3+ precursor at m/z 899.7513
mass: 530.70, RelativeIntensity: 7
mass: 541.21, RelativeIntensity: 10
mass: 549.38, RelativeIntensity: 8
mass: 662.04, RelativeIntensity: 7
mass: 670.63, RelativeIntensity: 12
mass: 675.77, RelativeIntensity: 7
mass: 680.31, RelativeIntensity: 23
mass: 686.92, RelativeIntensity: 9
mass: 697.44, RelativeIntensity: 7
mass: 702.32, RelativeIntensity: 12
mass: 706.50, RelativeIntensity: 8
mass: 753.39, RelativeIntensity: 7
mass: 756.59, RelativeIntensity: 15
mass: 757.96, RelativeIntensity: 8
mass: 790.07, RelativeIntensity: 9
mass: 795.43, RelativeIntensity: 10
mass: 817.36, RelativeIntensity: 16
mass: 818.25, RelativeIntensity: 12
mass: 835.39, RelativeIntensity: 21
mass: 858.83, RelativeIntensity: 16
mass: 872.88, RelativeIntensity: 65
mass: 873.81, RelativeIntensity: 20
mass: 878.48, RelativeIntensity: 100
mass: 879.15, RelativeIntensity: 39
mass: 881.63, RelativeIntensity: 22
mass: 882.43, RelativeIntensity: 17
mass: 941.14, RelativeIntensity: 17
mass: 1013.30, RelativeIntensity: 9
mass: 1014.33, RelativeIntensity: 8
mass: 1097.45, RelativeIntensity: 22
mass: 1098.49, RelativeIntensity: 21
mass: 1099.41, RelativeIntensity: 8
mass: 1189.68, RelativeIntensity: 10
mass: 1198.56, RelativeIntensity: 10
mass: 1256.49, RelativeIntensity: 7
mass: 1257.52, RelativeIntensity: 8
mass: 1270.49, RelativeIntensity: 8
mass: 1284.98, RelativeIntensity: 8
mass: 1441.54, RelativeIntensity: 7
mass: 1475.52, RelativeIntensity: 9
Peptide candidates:
* M(ox)RPNSNTPVNETATASDSKGTSNSSK (prob. 60%)
Neutral mass: 2696.232 Da
Fragment assignments: 549.38 (y11++), 670.63 (y14++ or b12-H2O++), 680.31 (y7+), 756.59 (b14-H2O++), 817.36 (b7+), 835.39 (b16-H2O++), 878.48 (y9-NH3+), 941.14 (y19++), 1013.30 (b9+), 1097.45 (y11+), 1256.49 (b11+), 1441.54 (y15+)

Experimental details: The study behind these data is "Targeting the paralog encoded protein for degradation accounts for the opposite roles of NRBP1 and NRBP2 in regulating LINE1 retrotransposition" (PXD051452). The sample was sourced from Homo sapiens. Conditions of this sample: strain: MCF-7; material: cells; extract: immunoprecipitate, in-gel trypsin digest. Enzyme: trypsin. The fragment scans are low resolution (about ±0.5 m/z).